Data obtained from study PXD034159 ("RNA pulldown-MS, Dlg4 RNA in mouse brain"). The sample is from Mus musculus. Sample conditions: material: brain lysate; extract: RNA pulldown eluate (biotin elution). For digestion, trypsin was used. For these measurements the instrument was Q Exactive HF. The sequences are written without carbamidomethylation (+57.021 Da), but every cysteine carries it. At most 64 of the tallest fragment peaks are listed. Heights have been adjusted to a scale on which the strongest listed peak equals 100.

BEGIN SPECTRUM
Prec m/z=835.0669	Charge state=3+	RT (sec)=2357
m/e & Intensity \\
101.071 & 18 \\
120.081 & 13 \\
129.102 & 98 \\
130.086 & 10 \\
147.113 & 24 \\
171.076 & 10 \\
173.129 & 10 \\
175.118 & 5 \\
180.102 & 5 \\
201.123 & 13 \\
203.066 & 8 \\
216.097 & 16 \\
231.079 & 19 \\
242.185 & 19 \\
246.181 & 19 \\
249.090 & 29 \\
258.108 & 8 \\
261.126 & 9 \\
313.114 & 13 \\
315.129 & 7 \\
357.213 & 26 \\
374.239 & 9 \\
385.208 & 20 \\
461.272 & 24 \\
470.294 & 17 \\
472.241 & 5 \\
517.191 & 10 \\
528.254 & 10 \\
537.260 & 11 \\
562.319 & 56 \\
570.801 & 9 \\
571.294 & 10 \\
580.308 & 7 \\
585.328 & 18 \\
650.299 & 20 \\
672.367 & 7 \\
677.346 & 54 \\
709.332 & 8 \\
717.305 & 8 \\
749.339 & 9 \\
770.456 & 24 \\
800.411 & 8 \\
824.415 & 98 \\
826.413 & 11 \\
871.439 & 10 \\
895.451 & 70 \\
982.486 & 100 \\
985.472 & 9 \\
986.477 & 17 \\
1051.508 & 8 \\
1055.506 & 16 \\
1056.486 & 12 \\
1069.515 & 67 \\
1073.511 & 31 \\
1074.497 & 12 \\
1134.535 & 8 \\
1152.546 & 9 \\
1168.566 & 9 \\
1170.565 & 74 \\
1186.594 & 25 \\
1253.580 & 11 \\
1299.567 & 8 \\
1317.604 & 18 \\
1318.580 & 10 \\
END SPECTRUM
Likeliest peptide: LKDLN[Deamidated]SQADSLM[Oxidation]TSSAFDTSQVK (firm, 98%)
Calculated mass: 2502.1796 Da
Mass error: -0.3 ppm
Intensity explained: 83%
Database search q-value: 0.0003
Organism: Mus musculus
Precursor neutral mass: 2502.179 Da
Peak assignments:
m/z 101.071: imm(Q)
m/z 120.081: imm(F)
m/z 129.102: y1-18
m/z 130.086: y1-17
m/z 147.113: y1
m/z 173.129: SL-28 internal
m/z 201.123: SL internal
m/z 203.066: N[Deamidated]S internal
m/z 216.097: SQ internal
m/z 231.079: M[Oxidation]T-18 internal
m/z 242.185: b2
m/z 246.181: y2
m/z 249.090: M[Oxidation]T internal
m/z 261.126: LM[Oxidation] internal
m/z 315.129: QAD internal
m/z 357.213: b3
m/z 374.239: y3
m/z 461.272: y4
m/z 470.294: b4
m/z 472.241: KDLN[Deamidated] internal
m/z 528.254: b10-18^2
m/z 537.260: b10^2
m/z 562.319: y5
m/z 585.328: b5
m/z 650.299: y12-18^2
m/z 677.346: y6
m/z 709.332: b13-17^2
m/z 800.411: b7
m/z 824.415: y7
m/z 895.451: y8
m/z 982.486: y9
m/z 986.477: b9
m/z 1051.508: y10-18
m/z 1055.506: b10-18
m/z 1056.486: b10-17
m/z 1069.515: y10
m/z 1073.511: b10
m/z 1152.546: y11-18
m/z 1170.565: y11
m/z 1186.594: b11
m/z 1317.604: y12